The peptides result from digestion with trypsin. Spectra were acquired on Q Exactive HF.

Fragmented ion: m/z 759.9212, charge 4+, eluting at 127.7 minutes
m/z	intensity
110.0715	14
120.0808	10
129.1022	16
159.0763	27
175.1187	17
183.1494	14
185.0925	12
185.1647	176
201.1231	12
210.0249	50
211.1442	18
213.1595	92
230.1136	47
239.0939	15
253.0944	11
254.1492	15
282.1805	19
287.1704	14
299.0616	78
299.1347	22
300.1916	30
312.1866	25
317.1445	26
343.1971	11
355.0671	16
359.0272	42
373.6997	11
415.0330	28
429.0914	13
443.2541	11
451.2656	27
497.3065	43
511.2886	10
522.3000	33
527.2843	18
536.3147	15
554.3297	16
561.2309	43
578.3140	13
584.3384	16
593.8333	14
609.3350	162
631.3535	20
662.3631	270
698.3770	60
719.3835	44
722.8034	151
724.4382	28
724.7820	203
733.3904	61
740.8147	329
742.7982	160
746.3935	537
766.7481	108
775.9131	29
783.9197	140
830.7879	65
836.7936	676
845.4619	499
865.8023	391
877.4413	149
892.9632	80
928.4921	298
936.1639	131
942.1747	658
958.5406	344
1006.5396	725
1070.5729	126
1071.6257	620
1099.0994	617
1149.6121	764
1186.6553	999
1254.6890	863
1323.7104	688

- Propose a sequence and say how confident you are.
  VLSAASPLTGKGVAAFTAAHDLLVHSALYR (confident)

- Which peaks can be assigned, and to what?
  1186.6553 y_10 | 1254.6890 y_24 2+ | 1149.6121 y_22 2+ | 1006.5396 y_19 2+ | 1323.7104 y_11 | 836.7936 y_24 3+ | 942.1747 y_28 3+ | 1071.6257 y_9 | 1099.0994 y_21 2+ | 746.3935 y_6 | 845.4619 y_7 | 865.8023 y_25 3+ | 958.5406 y_8 | 928.4921 y_17 2+ | 662.3631 y_11 2+ | 185.1647 a_2 | 609.3350 y_5 | 783.9197 y_14 2+ | 1070.5729 y_20 2+ | 766.7481 y_22 3+ | 213.1595 b_2 | 892.9632 y_16 2+ | 733.3904 y_13 2+ | 230.1136 int. SAA | 497.3065 int. PLTGK | 522.3000 y_4 | 300.1916 b_3 | 159.0763 int. SA | 451.2656 y_3 | 317.1445 int. SAAS | 282.1805 b_3-H2O | 211.1442 int. PL | 175.1187 y_1 | 554.3297 int. PLTGKG | 536.3147 y_9 2+ | 593.8333 y_10 2+ | 110.0715 immonium H | 287.1704 int. TGK | 183.1494 int. PL-CO | 201.1231 int. LS | 185.0925 int. SP | 343.1971 int. LSAA | 373.6997 y_6 2+ | 253.0944 int. HD | 120.0808 immonium F | 511.2886 b_6-H2O

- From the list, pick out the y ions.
  y1, y3, y4, y5, y6, y7, y8, y9, y10, y11, y13, y14, y16, y17, y19, y20, y21, y22, y24, y25 and y28.

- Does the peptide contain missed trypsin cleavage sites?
  missed=1; after K11.

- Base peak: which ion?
  That's y_10 at m/z 1186.6553, in other words the last 10 residues (DLLVHSALYR), charge 1+.

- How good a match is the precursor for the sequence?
  A theoretical m/z of 759.9212 puts the error at 0.0 ppm.